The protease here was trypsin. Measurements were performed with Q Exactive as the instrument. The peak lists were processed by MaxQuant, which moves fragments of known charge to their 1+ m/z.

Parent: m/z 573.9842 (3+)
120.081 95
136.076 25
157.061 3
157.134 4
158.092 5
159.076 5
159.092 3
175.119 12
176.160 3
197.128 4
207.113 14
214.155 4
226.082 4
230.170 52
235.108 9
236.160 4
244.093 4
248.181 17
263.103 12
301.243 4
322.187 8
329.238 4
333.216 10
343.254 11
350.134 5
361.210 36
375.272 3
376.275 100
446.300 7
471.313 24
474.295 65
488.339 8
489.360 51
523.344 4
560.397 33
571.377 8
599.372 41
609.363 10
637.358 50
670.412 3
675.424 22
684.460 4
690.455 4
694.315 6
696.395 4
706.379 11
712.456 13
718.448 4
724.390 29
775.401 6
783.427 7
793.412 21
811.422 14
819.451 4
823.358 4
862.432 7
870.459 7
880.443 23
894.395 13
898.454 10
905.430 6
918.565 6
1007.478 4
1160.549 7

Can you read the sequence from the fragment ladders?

The neutral mass calculated from the precursor m/z 573.9842 and charge 3+ is 1718.931 Da.

y series, C-terminal end first, starting from the mass of water plus a proton (19.018):
y1 376.275: +357.257 = K(+229.16)
y2 489.360: +113.085 = L/I
y3 560.397: +71.037 = A
y4 675.424: +115.027 = D
Subtract the last y ion from the whole peptide (MH+): 1044.51 = a gap that this step does not resolve

The b ions, taken from the N-terminus, build up from a proton (1.007):
b1 361.210: +360.203 = M with the terminal +229.16
b2 474.295: +113.085 = L/I
b3 637.358: +163.063 = Y
b4 724.390: +87.032 = S
b5 811.422: +87.032 = S
b6 898.454: +87.032 = S
b8 1160.549: +262.095 = a gap, perhaps D + F, or M + M
Last b -> MH+ - H2O (whole peptide): 541.38 = a gap that this step does not resolve

The complement of y 675.424 lies 147.07 from b 898.454: F

The assignment is (tmt)-MLYSSSFDALK(tmt), and calculation gives its mass as 1718.932 Da. The ladders do not distinguish L from I.

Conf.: 99%
Ion assignments: y1 = 376.275; imm(F) = 120.081; b2 = 474.295; whole tag = 230.170; y2 = 489.360; b3 = 637.358; b1 = 361.210; y3 = 560.397; b4 = 724.390; imm(Y) = 136.076; b6-H2O = 880.443; y4 = 675.424; b5-H2O = 793.412; b5 = 811.422; int. SF-CO = 207.113; int. FD = 263.103; b4-H2O = 706.379; a1 = 333.216; b6 = 898.454; a3 = 609.363; int. SF = 235.108; a2 = 446.300; b8 = 1160.549; a6 = 870.459; a5 = 783.427; int. SFD = 350.134; a4 = 696.395